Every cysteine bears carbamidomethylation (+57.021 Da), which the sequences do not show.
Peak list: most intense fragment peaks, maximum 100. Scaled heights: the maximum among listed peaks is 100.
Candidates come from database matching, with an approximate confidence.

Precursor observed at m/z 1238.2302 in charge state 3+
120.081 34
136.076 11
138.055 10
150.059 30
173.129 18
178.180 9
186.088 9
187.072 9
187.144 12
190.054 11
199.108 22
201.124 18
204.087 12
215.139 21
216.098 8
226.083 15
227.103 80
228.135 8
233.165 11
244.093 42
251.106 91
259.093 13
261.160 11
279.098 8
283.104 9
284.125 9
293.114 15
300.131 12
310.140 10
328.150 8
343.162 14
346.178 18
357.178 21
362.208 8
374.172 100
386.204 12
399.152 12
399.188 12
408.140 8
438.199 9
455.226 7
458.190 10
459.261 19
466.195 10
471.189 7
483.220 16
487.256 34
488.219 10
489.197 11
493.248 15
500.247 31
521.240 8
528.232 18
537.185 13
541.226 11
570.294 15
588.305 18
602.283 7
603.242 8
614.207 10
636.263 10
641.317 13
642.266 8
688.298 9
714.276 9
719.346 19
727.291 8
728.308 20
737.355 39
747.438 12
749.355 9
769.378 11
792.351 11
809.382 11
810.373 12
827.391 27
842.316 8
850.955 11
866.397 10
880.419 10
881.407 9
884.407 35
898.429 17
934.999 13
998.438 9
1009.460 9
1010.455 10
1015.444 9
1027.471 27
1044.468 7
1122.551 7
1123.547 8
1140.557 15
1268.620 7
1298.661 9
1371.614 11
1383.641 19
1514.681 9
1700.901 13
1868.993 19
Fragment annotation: 374.172 is internal FPE, 244.093 is internal ADG, 120.081 is F immonium, 487.256 is internal PEFL, 500.247 is b5, 150.059 is y1, 1027.471 is b10, 827.391 is b8, 357.178 is internal LQD, 1383.641 is b13, 173.129 is a2, 201.124 is b2, 528.232 is internal PTEAE, 898.429 is b9, 483.220 is b5-NH3, 1140.557 is b11, 641.317 is internal PTEAEL, 300.131 is internal GQN, 399.188 is internal PTEA, 386.204 is b4, 809.382 is b8-H2O, 489.197 is internal DFPE, 880.419 is b9-H2O, 1010.455 is b10-H2O isotope, 310.140 is internal PTE-H2O, 488.219 is internal LQDM, 1009.460 is b10-H2O, 1514.681 is b14, 881.407 is b9-NH3, 1123.547 is b11-H2O isotope, 328.150 is internal PTE, 521.240 is internal FPEF, 1268.620 is b12, 1122.551 is b11-H2O
Proposed peptide: SLGQNPTEAELQDMVGEVDADGSGTIDFPEFLSLM (fairly high, 90%)
Mods: none; Bond coverage: 11 of 34; Residues the ladder does not order: S1-L2, G3-Q4, P6-E8, V15-L34

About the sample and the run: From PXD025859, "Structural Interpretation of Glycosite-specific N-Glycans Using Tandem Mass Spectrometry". The study develops StrucGP, an algorithm for interpreting site-specific N-glycan structures on intact glycopeptides from tandem mass spectra. Intact glycopeptides from mouse brain, Drosophila cells and a mixture of four standard glycoproteins were analysed, using different combinations of desalting and enrichment columns and exoglycosidase digestions (sialidase, fucosidase, hexosaminidase, galactosidase) to validate the structure assignments. The peptides come from proteins digested with trypsin. MS2 spectra: HCD, acquired on Orbitrap Fusion Lumos.